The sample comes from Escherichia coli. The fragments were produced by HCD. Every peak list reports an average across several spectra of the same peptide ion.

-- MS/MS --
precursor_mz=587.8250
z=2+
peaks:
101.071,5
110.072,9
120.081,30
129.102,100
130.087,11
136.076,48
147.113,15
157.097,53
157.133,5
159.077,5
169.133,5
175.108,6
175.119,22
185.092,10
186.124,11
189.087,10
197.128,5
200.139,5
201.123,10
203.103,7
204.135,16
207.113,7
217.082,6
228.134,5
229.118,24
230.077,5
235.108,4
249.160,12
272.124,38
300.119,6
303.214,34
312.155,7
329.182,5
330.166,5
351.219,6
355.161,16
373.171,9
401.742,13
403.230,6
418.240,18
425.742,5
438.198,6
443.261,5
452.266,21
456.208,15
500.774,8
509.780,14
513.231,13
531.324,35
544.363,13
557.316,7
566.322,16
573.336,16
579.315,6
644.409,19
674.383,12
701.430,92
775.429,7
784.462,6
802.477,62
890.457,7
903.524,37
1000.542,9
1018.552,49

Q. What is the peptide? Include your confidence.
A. [Carbamyl]-LDTTGLIDRK
ID confidence: 0.99

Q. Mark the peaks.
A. a1 (129.102) | y1-NH3 (130.087) | y1 (147.113) | b1 (157.097) | int TG (159.077) | int TT-CO (175.108) | int TT-H2O (185.092) | int DT-CO (189.087) | int ID-CO (201.123) | int TT (203.103) | int DT (217.082) | int ID (229.118) | b2 (272.124) | y2 (303.214) | y6 2+ (351.219) | b3-H2O (355.161) | b3 (373.171) | y7 2+ (401.742) | y3 (418.240) | y8-H2O 2+ (443.261) | y8 2+ (452.266) | b4-H2O (456.208) | y9-H2O 2+ (500.774) | y9 2+ (509.780) | b5-H2O (513.231) | y4 (531.324) | prec-NH3 2+ (579.315) | y5 (644.409) | y6 (701.430) | y7-H2O (784.462) | y7 (802.477) | y8 (903.524) | y9-H2O (1000.542) | y9 (1018.552)

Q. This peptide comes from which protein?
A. 3-oxoacyl-[acyl-carrier-protein] synthase 1 (fabB, P0A953), residues 54 to 63.

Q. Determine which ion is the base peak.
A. The ion a1 gives the peak at m/z 129.102; it corresponds to the first residue (L), charge 1+, minus CO.

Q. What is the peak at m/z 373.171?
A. The signal at m/z 373.171 corresponds to b3, namely the first 3 residues (LDT), charge 1+.